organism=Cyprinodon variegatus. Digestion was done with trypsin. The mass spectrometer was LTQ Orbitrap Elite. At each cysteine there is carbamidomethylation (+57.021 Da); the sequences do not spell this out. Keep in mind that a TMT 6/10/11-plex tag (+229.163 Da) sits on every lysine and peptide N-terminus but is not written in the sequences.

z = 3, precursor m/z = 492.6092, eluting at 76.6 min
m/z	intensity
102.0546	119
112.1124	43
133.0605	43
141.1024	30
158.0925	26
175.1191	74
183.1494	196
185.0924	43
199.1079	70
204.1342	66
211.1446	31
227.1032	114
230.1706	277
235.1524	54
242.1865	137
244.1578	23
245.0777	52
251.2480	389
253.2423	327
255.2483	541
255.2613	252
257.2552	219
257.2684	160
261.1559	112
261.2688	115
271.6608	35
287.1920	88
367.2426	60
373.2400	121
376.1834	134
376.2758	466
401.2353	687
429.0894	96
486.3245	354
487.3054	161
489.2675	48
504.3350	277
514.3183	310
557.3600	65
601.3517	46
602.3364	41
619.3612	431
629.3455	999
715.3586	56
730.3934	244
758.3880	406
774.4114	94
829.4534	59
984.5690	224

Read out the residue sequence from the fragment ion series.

The 3+ precursor at m/z 492.6092 corresponds to a neutral mass of 1474.806 Da.

y ladder (C-terminus first), start = water + proton (19.018):
y1 376.2758: +357.2580 = K(+229.16)
y2 504.3350: +128.0592 = Q
y3 619.3612: +115.0262 = D
Delta (MH+ - last y): 856.45 = residues left unassigned

b series, N-terminal end first, starting from the mass of a proton (1.007):
b1 287.1920: +286.1847 = G with the terminal +229.16
b2 401.2353: +114.0433 = N
b3 514.3183: +113.0830 = L/I
b4 629.3455: +115.0272 = D
b5 758.3880: +129.0425 = E

b 758.3880 plus y 619.3612 differs from the neutral mass plus two protons by 99.07 = V

Calculated mass 1474.803 Da; matched peptide GNIDEVDQK. These steps cannot tell L from I.

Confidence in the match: 99%
Explained peaks: {"102.0546": "imm E", "230.1706": "intact tag", "244.1578": "y2-NH3²⁺", "245.0777": "int. DE", "287.1920": "b1", "373.2400": "a2", "376.2758": "y1", "401.2353": "b2", "486.3245": "a3", "487.3054": "y2-NH3", "504.3350": "y2", "514.3183": "b3", "601.3517": "y3-H2O", "602.3364": "y3-NH3", "619.3612": "y3", "629.3455": "b4", "730.3934": "a5", "758.3880": "b5"}